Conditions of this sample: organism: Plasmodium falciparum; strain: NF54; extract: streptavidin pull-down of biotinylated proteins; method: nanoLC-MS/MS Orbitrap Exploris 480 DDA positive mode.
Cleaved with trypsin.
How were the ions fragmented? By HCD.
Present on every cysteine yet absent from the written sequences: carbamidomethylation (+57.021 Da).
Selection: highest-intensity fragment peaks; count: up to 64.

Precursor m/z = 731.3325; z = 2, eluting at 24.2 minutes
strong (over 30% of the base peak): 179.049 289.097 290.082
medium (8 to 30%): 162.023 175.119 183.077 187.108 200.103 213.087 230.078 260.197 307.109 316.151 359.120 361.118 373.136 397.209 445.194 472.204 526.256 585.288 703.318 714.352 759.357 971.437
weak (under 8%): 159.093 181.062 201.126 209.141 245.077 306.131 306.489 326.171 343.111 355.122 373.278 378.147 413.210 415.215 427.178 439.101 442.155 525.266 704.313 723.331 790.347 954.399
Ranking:
* VSIDEQSPDIAQC [high]
PTMs: only the fixed ones
Molecular formula: C59H96N16O25S
Monoisotopic mass: 1460.6453 Da
Precursor error: +3.5 ppm
Intensity explained: 66%
Cleavages seen: 8 of 12
Observed mass: 1460.650 Da
Cleavage: one end was not made by the enzyme
Order not shown by the fragments: V1-S2, I3-D4, E5-Q6, P8-D9
Fragment annotation: 179.049 -> y1, 307.109 -> y2, 378.147 -> y3, 703.318 -> y6, 790.347 -> y7, 187.108 -> b2, 415.215 -> b4, 759.357 -> b7, 971.437 -> b9, 289.097 -> y2-H2O, 290.082 -> y2-NH3, 361.118 -> y3-NH3, 397.209 -> b4-H2O, 526.256 -> b5-H2O, 954.399 -> b9-NH3, 200.103 -> internal AQ, 201.126 -> internal SI, 213.087 -> internal PD, 245.077 -> internal DE, 316.151 -> internal SID, 326.171 -> internal PDI, 373.136 -> internal DEQ, 445.194 -> internal SIDE, 525.266 -> internal PDIAQ